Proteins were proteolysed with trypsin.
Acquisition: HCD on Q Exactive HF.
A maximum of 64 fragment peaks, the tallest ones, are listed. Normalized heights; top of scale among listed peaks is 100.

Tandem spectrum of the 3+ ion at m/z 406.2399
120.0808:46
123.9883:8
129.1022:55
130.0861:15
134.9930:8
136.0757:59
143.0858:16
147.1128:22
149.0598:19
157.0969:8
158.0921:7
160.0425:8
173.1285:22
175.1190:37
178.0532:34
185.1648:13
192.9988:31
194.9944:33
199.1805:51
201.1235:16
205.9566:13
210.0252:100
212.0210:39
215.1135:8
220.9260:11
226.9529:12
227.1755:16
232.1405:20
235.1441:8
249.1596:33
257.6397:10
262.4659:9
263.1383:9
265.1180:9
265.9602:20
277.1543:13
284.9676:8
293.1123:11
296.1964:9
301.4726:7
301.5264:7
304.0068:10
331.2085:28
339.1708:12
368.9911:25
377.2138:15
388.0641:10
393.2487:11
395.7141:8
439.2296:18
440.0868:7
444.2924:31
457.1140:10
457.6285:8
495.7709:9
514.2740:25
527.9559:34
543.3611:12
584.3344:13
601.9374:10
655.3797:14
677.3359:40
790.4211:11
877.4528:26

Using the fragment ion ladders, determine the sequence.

The precursor ion at m/z 406.2399 carries charge 3+, so its neutral mass is 1215.698 Da.

Stepping through the y ions from the C-terminus, beginning from water plus a proton (19.018):
y1 175.1190: +156.1012 = R
y3 377.2138: +202.0948 = a gap consistent with A + M, or T + T
y4 514.2740: +137.0602 = H
y5 677.3359: +163.0619 = Y
y6 790.4211: +113.0852 = L/I
y7 877.4528: +87.0317 = S
Between the last y ion and the whole peptide (MH+): 339.25 = residues left unassigned

So far the sequence reads [339.25 Da]SLYH[202.0948 Da]R, with masses in place of the unread parts. Each L may be isoleucine.

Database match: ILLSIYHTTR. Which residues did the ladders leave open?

ILL accounts for the 339.25 gap (calc. 339.252).
TT accounts for the 202.0948 gap (calc. 202.095).
Total: 1215.698 Da calculated, 1215.698 Da from the precursor.

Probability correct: 0.99
Peak assignments:
175.1190: y1
377.2138: y3
514.2740: y4
257.6397: y4++
677.3359: y5
339.1708: y5++
790.4211: y6
395.7141: y6++
877.4528: y7
439.2296: y7++
495.7709: y8++
227.1755: b2
158.0921: y1-NH3
199.1805: a2
136.0757: imm. Y